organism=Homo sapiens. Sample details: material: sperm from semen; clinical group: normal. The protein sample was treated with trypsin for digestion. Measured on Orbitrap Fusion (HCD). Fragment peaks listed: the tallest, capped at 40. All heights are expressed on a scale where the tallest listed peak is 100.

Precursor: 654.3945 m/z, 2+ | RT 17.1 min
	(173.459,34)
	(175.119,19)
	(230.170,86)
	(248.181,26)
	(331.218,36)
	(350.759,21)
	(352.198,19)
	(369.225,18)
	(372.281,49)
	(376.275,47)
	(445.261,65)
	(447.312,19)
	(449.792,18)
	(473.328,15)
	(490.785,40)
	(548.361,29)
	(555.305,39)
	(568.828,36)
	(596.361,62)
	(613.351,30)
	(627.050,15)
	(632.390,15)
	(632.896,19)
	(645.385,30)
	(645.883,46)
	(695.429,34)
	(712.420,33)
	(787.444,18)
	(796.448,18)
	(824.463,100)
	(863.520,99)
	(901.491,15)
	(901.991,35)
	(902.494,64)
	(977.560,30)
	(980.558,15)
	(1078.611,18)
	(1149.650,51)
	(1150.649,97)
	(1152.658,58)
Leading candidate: [TMT6plex]-TNPAVGYK[TMT6plex]
Assignment confidence: 90%
Mass error: +7.2 ppm; Intensity explained: 39%; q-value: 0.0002
Annotated peaks: 863.520 = y6 | 230.170 = whole tag | 445.261 = b2 | 596.361 = y3 | 376.275 = y1 | 645.883 = precursor-NH3++ | 331.218 = b1 | 695.429 = y4 | 712.420 = b5 | 977.560 = y7 | 645.385 = precursor-H2O++ | 613.351 = b4